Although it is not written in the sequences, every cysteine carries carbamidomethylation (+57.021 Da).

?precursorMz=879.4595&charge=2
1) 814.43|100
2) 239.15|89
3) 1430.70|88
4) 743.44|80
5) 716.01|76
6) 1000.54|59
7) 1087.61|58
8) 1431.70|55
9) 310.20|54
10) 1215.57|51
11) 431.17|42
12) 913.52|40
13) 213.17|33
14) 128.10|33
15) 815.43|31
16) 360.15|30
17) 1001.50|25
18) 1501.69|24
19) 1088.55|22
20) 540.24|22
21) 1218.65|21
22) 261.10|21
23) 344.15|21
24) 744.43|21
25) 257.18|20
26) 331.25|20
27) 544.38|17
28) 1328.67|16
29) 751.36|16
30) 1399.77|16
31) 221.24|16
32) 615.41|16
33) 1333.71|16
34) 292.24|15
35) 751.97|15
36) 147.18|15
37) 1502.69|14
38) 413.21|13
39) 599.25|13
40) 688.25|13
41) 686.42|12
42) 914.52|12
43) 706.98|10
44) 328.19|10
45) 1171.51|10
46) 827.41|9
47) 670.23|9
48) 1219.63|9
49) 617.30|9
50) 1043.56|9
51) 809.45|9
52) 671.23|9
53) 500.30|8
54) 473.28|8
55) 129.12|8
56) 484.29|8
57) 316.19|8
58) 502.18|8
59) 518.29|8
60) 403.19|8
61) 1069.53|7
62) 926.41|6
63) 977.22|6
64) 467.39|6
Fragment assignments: 147.18 -> y1 | 331.25 -> y3 | 544.38 -> y5 | 615.41 -> y6 | 686.42 -> y7 | 743.44 -> y8 | 814.43 -> y9 | 913.52 -> y10 | 1000.54 -> y11 | 1087.61 -> y12 | 1218.65 -> y13 | 1333.71 -> y14 | 1430.70 -> y15 | 716.01 -> y15++ | 1501.69 -> y16 | 751.36 -> y16++ | 257.18 -> b2 | 328.19 -> b3 | 540.24 -> b5 | 1328.67 -> b14 | 413.21 -> y4-NH3 | 1069.53 -> y12-H2O | 706.98 -> y15-H2O++ | 239.15 -> b2-H2O | 310.20 -> b3-H2O | 827.41 -> b8-H2O | 926.41 -> b9-H2O | 128.10 -> a1 | 744.43 -> y8 13C | 815.43 -> y9 13C | 914.52 -> y10 13C | 1001.50 -> y11 13C | 1088.55 -> y12 13C | 1219.63 -> y13 13C | 1431.70 -> y15 13C | 1502.69 -> y16 13C
Proposed peptide: (+42.01)-ITAPDMSSVAGAANVAIK 0.60

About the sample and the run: The specimen is from Danio rerio. Conditions of this sample: material: extracellular vesicles. The proteins were cleaved with trypsin. Fragmentation: HCD; instrument: LTQ Orbitrap. Expect fragment mass errors of up to 0.5 m/z.